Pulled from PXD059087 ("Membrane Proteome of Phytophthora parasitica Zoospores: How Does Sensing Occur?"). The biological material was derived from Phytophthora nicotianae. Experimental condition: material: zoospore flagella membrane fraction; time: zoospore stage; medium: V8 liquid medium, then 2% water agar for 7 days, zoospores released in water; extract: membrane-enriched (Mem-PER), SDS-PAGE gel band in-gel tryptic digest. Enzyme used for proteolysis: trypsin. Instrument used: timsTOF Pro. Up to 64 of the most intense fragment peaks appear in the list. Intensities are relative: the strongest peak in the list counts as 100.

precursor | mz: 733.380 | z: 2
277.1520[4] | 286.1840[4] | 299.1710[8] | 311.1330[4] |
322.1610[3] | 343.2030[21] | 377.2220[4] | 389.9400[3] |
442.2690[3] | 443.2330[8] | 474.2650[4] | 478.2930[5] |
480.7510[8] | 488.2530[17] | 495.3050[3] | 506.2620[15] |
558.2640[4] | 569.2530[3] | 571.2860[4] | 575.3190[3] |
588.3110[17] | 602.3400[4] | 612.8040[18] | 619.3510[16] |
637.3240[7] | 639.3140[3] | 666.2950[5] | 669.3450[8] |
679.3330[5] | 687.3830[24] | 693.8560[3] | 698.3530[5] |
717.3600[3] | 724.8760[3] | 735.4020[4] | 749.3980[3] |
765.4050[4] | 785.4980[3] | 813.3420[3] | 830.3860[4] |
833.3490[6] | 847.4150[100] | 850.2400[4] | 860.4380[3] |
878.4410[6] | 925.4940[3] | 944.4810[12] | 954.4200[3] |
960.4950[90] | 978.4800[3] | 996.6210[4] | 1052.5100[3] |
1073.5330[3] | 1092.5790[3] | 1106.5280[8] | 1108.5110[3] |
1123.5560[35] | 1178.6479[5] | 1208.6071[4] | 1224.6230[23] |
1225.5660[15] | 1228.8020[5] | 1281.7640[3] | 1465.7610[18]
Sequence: GAITYIC(cam)VNVNNK - secure
Modified residues: carbamidomethylation on C7 | Calculated mass: 1464.7395 Da | Intensity explained: 68% | Bond coverage: 8 of 12 | Measured neutral mass: 1464.745 Da | Residues the ladder does not order: G1-A2, V10-K13
Fragment matches:
m/z 847.4150: y7
m/z 960.4950: y8
m/z 1123.5560: y9
m/z 687.3830: y6
m/z 1224.6230: y10
m/z 343.2030: b4
m/z 612.8040: y10++
m/z 588.3110: y5
m/z 488.2530: b5-H2O
m/z 619.3510: b6
m/z 506.2620: b5
m/z 669.3450: y11++
m/z 480.7510: y8++
m/z 1106.5280: y9-NH3
m/z 878.4410: b8
m/z 474.2650: y4
m/z 830.3860: y7-NH3
m/z 571.2860: y5-NH3
m/z 1073.5330: b10-H2O
m/z 860.4380: b8-H2O
m/z 724.8760: parent-NH3++